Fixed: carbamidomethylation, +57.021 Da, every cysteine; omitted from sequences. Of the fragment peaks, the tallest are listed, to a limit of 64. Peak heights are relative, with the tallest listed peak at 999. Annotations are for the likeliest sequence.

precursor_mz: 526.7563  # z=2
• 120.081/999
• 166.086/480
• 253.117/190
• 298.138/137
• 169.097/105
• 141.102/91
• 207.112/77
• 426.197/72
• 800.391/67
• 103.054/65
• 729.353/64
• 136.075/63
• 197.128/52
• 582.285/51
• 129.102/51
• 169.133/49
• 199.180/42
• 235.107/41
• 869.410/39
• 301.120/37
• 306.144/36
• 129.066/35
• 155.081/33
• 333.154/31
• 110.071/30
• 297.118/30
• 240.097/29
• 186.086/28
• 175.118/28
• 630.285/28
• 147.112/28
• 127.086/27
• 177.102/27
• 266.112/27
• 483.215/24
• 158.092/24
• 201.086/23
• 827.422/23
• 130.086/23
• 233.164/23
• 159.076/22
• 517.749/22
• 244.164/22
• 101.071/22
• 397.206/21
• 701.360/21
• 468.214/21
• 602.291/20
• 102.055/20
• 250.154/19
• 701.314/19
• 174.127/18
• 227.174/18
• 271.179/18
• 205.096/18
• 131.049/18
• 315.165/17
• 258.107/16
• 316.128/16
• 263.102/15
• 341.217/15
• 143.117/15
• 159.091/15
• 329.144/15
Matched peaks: 101.071 is imm Q, 102.055 is imm E, 120.081 is imm F, 141.102 is int(PA-CO), 158.092 is int(QG-CO), 159.076 is int(AS), 166.086 is y1, 169.097 is int(PA), 169.133 is a2, 177.102 is int(GF-CO), 186.086 is int(QG), 197.128 is b2, 201.086 is int(AE), 205.096 is int(GF), 235.107 is y2-H2O, 240.097 is int(EQ-H2O), 250.154 is b3-H2O, 253.117 is y2, 258.107 is int(EQ), 298.138 is int(PAE), 306.144 is y3-H2O, 329.144 is int(AEQ), 333.154 is int(QGF), 397.206 is b4, 426.197 is int(PAEQ), 483.215 is int(PAEQG), 517.749 is prec-H2O 2+, 582.285 is b6, 630.285 is int(PAEQGF), 701.360 is a7, 729.353 is b7, 800.391 is b8, 869.410 is b9-H2O
Match: VPAEQGFASF
Reliability: 99%
Modified residues: none
Error: +0.6 ppm
Share of listed intensity explained: 76%
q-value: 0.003
Organism: Brugia malayi
Cleavage: one end was not made by the enzyme
Residues whose order the peaks leave open: V1-P2, A3-E4, Q5-G6

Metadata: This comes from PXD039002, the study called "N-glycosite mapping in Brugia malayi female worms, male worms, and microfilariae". Taxon: Brugia malayi. Conditions of this sample: material: microfilariae; time: microfilariae; treatment: PNGase F deglycosylation in 18O water; extract: total tryptic peptides (no enrichment). The digestion used trypsin. MS2 spectra: HCD, acquired on Q Exactive.